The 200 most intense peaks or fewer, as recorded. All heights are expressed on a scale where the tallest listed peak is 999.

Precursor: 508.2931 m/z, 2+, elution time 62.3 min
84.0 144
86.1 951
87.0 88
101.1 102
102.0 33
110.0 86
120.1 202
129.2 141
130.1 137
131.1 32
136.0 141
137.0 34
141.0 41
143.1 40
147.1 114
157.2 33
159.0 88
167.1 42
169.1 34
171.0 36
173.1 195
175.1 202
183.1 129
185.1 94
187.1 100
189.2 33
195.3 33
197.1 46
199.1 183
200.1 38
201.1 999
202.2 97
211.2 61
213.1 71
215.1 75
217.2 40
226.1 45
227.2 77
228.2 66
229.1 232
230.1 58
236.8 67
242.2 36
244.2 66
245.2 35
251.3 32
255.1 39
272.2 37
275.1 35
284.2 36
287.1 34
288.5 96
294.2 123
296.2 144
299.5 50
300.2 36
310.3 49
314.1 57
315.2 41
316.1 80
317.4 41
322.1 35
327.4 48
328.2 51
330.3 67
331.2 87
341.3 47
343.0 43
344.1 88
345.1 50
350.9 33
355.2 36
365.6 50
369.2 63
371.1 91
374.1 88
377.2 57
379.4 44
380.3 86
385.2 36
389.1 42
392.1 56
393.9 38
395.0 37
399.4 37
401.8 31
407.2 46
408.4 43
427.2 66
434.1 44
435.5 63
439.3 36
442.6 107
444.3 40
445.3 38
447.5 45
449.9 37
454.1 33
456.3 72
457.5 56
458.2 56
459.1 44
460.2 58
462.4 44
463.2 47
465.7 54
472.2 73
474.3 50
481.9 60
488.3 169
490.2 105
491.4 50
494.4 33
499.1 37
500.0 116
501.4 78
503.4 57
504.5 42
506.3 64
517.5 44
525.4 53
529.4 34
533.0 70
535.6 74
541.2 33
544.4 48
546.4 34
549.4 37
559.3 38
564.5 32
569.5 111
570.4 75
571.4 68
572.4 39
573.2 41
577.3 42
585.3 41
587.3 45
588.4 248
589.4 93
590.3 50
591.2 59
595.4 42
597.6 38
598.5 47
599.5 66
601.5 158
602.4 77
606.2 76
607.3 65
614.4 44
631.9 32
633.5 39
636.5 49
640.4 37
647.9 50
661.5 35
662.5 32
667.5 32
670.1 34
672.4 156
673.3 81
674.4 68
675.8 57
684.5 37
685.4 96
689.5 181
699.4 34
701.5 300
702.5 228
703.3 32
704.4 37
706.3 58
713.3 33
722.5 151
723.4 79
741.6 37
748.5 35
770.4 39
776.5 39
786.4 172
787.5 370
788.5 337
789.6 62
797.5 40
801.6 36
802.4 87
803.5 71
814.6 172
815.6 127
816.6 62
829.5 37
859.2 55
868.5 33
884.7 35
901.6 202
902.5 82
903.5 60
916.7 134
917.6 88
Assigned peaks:
y(1) +R: 175.1
y(4) +SIL: 488.3
y(5) +L: 601.5
y(6) +A: 672.4
y(7) +D: 787.5
b(2) +VE: 229.1
b(3) +D: 344.1
a(2): 201.1
a(3): 316.1
imm(L/I): 86.1
y(5) M+1: 602.4
y(6) M+1: 673.3
Rank 1: VEDALSILR
Chance of being right: 0.99
Bond coverage: 5 of 8
Protein match: Chaperone clpB protein, putative (TGME49_268650, S8F0V8)
Protein positions: 452-460

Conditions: Material from Toxoplasma gondii was analysed. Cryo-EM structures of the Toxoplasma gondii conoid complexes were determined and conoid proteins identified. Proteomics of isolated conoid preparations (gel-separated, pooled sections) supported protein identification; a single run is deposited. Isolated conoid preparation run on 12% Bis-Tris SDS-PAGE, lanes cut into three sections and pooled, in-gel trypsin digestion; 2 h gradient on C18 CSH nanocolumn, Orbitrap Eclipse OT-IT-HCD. Proteins were proteolysed with trypsin. Instrument used: Orbitrap Eclipse. Low-resolution MS/MS; allow 0.5 m/z on fragment masses.